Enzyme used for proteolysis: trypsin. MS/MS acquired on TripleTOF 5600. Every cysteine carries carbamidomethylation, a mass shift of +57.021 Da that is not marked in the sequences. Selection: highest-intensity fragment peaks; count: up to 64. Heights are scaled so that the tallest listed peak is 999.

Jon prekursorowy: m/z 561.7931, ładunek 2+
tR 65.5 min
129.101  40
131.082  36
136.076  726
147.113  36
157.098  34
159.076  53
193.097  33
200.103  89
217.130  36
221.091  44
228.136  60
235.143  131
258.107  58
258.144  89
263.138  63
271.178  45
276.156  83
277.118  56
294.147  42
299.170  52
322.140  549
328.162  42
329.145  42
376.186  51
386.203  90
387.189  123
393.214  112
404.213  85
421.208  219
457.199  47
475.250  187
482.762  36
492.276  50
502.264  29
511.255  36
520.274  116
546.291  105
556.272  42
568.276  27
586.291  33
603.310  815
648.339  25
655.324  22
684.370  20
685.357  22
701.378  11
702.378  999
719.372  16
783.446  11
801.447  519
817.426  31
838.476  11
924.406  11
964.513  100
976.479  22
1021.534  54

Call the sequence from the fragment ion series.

Precursor m/z = 561.7931, charge = 2+, neutral mass = 1121.572 Da.

y ladder as read from the C-terminus, with water plus a proton (19.018) as the base:
y1 147.113: +128.095 = K
y2 276.156: +129.043 = E
y3 404.213: +128.057 = Q
y4 475.250: +71.037 = A
y5 546.291: +71.041 = A
y6 603.310: +57.019 = G
y7 702.378: +99.068 = V
y8 801.447: +99.069 = V
y9 964.513: +163.066 = Y
y10 1021.534: +57.021 = G
MH+ exceeds the last y ion by 101.04, corresponding to T

b series | from N-terminus | start H+ (1.007):
b2 159.076: +158.069 = a gap that could be A + S, or G + T
b3 322.140: +163.064 = Y
b4 421.208: +99.068 = V
b5 520.274: +99.066 = V
b 648.339: +128.065 = a gap that could be Q, or A + G
b 719.372: +71.033 = A
b 976.479: +257.107 = a gap that could be A + W, or E + Q
Interval from the last b ion to the full peptide (MH+ less H2O): 128.09 = K

Assigned peptide TGYVVGAAQEK, theoretical mass 1121.572 Da.

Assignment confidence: very high, 99%
Annotation:
- 129.101: y1-H2O
- 131.082: a2
- 136.076: imm Y
- 147.113: y1
- 157.098: VG internal
- 159.076: b2
- 193.097: GY-CO internal
- 200.103: AQ internal
- 221.091: GY internal
- 228.136: VGA internal
- 235.143: YV-CO internal
- 258.107: QE internal
- 258.144: y2-H2O
- 263.138: YV internal
- 276.156: y2
- 294.147: a3
- 299.170: VGAA internal
- 322.140: b3
- 328.162: GAAQ internal
- 329.145: AQE internal
- 386.203: y3-H2O
- 387.189: y3-NH3
- 393.214: a4
- 404.213: y3
- 421.208: b4
- 475.250: y4
- 482.762: y9++
- 502.264: b5-H2O
- 520.274: b5
- 546.291: y5
- 586.291: y6-NH3
- 603.310: y6
- 648.339: b7
- 684.370: y7-H2O
- 685.357: y7-NH3
- 702.378: y7
- 719.372: b8
- 783.446: y8-H2O
- 801.447: y8
- 964.513: y9
- 976.479: b10
- 1021.534: y10